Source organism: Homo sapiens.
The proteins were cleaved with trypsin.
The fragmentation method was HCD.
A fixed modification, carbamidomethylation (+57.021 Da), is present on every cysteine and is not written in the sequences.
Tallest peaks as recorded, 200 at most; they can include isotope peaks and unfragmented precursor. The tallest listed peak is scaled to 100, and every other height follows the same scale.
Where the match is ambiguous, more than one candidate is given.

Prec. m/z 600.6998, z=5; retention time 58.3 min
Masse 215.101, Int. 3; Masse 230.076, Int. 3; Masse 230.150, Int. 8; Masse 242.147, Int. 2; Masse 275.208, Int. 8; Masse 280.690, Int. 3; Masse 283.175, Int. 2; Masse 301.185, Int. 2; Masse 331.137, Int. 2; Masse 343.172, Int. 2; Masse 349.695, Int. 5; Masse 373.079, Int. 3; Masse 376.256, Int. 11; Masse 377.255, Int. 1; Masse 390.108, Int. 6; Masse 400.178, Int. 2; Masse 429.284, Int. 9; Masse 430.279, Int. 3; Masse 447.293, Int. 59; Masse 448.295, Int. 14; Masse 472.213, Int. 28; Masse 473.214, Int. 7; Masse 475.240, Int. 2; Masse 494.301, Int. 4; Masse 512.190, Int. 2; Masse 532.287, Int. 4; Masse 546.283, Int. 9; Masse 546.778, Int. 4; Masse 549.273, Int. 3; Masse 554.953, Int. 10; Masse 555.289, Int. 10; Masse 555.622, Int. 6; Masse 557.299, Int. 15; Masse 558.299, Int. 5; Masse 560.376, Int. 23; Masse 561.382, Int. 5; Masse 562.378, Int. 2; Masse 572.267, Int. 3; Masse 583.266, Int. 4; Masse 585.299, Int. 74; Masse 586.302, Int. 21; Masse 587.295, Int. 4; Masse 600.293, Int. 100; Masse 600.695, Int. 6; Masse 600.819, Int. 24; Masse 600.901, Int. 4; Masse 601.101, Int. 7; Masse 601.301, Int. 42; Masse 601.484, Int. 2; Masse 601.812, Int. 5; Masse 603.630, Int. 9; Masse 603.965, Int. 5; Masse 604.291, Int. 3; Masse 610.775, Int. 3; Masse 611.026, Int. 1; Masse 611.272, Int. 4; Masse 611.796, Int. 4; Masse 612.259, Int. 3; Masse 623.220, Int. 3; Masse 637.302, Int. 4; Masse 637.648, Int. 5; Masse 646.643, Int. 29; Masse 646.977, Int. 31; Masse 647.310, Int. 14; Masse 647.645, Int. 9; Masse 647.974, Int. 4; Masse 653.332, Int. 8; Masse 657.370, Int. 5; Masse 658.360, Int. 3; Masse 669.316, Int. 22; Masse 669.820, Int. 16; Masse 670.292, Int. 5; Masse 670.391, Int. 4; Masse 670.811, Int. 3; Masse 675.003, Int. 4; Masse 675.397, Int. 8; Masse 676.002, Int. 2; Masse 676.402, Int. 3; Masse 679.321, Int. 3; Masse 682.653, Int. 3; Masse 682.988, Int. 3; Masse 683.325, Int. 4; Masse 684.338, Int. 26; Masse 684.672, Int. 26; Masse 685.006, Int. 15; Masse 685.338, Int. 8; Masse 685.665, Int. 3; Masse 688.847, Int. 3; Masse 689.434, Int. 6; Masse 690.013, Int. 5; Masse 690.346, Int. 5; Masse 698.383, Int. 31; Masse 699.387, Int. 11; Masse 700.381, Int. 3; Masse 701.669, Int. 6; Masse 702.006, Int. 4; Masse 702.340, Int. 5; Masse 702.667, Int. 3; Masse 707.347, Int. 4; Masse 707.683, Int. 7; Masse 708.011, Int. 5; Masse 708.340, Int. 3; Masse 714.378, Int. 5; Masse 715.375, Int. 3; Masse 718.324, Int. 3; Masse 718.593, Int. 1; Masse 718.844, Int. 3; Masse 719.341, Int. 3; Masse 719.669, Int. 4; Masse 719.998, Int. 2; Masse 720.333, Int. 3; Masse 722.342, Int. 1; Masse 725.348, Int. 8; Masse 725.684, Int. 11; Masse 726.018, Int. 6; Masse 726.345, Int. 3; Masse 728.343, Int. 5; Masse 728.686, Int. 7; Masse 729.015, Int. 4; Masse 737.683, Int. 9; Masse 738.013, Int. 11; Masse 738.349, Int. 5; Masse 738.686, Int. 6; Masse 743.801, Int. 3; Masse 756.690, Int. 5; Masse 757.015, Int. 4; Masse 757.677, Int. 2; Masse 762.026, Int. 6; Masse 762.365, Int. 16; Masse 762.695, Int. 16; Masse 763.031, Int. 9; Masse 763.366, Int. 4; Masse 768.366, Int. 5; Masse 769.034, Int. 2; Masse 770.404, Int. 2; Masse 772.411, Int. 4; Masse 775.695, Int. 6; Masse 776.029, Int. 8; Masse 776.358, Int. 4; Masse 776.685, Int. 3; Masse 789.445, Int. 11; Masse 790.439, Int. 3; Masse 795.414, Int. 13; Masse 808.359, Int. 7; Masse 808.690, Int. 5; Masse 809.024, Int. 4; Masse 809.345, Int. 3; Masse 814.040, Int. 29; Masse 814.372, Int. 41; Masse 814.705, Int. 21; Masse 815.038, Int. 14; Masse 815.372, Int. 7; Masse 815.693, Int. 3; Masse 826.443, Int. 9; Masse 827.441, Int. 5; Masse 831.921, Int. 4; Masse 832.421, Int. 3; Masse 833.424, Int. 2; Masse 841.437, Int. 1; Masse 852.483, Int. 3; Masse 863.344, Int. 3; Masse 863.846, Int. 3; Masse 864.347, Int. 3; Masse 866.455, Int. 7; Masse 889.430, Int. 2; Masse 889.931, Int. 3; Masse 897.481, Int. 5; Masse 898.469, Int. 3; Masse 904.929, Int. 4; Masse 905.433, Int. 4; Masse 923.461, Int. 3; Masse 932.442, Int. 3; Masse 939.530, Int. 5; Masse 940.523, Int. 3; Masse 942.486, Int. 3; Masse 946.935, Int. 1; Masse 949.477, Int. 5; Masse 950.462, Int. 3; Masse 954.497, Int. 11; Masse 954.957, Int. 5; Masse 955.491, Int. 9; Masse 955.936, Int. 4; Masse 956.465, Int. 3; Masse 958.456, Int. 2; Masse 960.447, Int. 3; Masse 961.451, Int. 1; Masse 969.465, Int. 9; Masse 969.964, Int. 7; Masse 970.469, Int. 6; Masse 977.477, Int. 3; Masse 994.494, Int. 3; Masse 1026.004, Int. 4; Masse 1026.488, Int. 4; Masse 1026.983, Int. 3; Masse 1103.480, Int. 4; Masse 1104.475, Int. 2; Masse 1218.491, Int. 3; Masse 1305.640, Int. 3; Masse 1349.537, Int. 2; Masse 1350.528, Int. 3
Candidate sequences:
* RDAELIQAGHMDSRLDELCNDIATKK: 99%
PTMs: only the fixed ones
Molecular formula: C123H207N39O44S2
Calculated monoisotopic mass: 2998.4601 Da
Intensity explained: 59%
Protein match: Bromodomain-containing protein 8 (BRD8, Q9H0E9)
Location: 124-149
Species: Homo sapiens
Measured neutral mass: 2998.463 Da
Fragment assignments:
* 230.076 = internal ND
* 230.150 = internal TK
* 275.208 = y(2)
* 280.690 = y(5)++
* 283.175 = internal ATK-H2O
* 301.185 = internal ATK
* 343.172 = b(3)
* 349.695 = b(6)++
* 376.256 = y(3)
* 377.255 = y(3) isotope
* 390.108 = internal CND
* 429.284 = y(4)-H2O
* 447.293 = y(4)
* 448.295 = y(4) isotope
* 472.213 = b(4)
* 473.214 = b(4) isotope
* 475.240 = y(8)++
* 546.283 = b(10)++
* 554.953 = y(14)+++
* 555.289 = y(14)+++ isotope
* 555.622 = y(14)+++ 2nd isotope
* 560.376 = y(5)
* 561.382 = y(5) isotope
* 585.299 = b(5)
* 586.302 = b(5) isotope
* 587.295 = y(10)-H2O++
* 600.695 = precursor^5
* 600.901 = precursor^5 isotope
* 601.101 = precursor^5 2nd isotope
* 603.630 = b(16)+++
* 603.965 = b(16)+++ isotope
* 646.643 = b(17)+++
* 646.977 = b(17)+++ isotope
* 647.310 = b(17)+++ 2nd isotope
* 647.645 = b(17)+++ 3rd isotope
* 669.316 = b(12)++
* 669.820 = b(12)++ isotope
* 670.391 = a(6)
* 675.397 = y(6)
* 676.402 = y(6) isotope
* 684.338 = b(18)+++
* 684.672 = b(18)+++ isotope
* 685.006 = b(18)+++ 2nd isotope
* 685.338 = b(18)+++ 3rd isotope
* 698.383 = b(6)
* 699.387 = b(6) isotope
* 701.669 = y(18)+++
* 702.006 = y(18)+++ isotope
* 702.340 = y(18)+++ 2nd isotope
* 725.348 = y(19)+++
* 725.684 = y(19)+++ isotope
* 726.018 = y(19)+++ 2nd isotope
* 737.683 = b(19)+++
* 738.013 = b(19)+++ isotope
* 738.349 = b(19)+++ 2nd isotope
* 738.686 = b(19)+++ 3rd isotope
* 772.411 = y(7)-NH3
* 775.695 = b(20)+++
* 776.029 = b(20)+++ isotope
* 776.358 = b(20)+++ 2nd isotope
* 789.445 = y(7)
* 814.040 = b(21)+++
* 814.372 = b(21)+++ isotope
* 814.705 = b(21)+++ 2nd isotope
* 815.038 = b(21)+++ 3rd isotope
* 826.443 = b(7)
* 827.441 = b(7) isotope
* 831.921 = y(14)++
* 832.421 = y(14)++ isotope
* 897.481 = b(8)
* 904.929 = b(16)++
* 905.433 = b(16)++ isotope
* 932.442 = y(8)-NH3
* 949.477 = y(8)
* 954.497 = b(9)
* 954.957 = y(16)++
* 960.447 = b(17)-H2O++
* 969.465 = b(17)++
* 969.964 = b(17)++ isotope
* 970.469 = b(17)++ 2nd isotope
* 1026.004 = b(18)++